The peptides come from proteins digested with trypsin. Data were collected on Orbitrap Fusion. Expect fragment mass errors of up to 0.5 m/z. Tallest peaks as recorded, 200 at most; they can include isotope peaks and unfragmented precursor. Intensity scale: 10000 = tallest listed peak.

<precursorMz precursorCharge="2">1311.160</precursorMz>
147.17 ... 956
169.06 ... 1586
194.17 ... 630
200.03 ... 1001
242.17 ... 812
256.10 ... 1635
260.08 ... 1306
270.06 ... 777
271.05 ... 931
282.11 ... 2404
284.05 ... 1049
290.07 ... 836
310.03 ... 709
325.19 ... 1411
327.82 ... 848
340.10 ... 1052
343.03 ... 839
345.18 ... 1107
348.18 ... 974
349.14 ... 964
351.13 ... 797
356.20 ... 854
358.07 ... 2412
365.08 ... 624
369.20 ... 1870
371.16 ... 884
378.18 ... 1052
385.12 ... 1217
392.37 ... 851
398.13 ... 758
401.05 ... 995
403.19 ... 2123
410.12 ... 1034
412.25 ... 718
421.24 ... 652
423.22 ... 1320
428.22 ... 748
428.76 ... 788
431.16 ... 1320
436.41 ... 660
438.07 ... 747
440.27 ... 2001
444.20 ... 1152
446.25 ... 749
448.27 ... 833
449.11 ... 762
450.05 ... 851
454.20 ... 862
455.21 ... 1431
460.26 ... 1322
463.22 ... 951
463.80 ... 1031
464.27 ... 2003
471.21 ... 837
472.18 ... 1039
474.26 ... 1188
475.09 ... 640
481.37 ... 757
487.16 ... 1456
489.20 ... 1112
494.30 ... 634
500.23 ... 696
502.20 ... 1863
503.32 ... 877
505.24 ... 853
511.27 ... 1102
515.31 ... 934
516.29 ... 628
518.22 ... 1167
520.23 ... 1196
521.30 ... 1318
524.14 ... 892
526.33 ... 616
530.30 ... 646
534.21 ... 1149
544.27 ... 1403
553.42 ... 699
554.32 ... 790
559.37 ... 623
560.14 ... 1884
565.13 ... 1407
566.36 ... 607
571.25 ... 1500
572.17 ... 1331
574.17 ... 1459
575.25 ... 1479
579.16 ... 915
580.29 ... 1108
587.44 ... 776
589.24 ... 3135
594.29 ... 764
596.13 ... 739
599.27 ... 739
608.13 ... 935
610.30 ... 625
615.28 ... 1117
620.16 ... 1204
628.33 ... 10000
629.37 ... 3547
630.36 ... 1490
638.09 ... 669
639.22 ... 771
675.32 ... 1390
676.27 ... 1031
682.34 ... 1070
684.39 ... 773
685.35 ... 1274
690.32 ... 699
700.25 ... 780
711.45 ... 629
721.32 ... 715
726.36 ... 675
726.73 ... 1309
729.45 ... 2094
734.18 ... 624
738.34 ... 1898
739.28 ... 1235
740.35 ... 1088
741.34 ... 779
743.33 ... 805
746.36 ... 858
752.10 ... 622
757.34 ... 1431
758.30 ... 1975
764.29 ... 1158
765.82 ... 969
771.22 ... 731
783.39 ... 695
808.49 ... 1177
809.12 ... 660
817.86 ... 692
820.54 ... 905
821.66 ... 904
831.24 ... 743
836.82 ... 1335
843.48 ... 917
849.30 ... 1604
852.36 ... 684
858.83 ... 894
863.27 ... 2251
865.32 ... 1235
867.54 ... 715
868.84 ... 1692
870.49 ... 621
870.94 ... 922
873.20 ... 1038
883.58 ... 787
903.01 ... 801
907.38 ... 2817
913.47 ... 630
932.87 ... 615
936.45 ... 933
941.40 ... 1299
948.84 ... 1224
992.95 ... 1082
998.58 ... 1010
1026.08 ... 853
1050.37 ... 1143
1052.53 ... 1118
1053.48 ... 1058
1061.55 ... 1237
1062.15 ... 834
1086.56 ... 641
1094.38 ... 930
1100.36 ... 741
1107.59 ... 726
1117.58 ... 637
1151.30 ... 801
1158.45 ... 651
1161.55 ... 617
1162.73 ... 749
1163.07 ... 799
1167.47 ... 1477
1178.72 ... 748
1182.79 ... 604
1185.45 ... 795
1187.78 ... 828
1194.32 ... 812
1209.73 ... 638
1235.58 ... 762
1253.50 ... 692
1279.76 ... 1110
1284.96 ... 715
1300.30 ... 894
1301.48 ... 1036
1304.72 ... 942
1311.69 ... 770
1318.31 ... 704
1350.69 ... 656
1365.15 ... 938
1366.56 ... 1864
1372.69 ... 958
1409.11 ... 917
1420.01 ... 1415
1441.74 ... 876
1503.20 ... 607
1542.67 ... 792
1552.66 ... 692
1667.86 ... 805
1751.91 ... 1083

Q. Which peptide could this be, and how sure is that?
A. AC[+57.0215]GGGVSPAIAQWFDFDLTPAISLK
Estimated probability: 99%
Other contenders: -

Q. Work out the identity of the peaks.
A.
147.17,y1
242.17,y2-H2O
260.08,y2
271.05,b3-H2O
385.12,b5-H2O
403.19,b5
460.26,y4
474.26,a6
502.20,b6
571.25,b7-H2O
589.24,b7
610.30,y6-H2O
628.33,y6
629.37,y6 M+1
711.45,y7-H2O
729.45,y7
757.34,b9
852.36,b10-H2O
870.49,b10
913.47,a11
941.40,b11
1086.56,y10-H2O
1751.91,y15

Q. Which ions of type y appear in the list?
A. y1, y2, y4, y6, y7 and y15.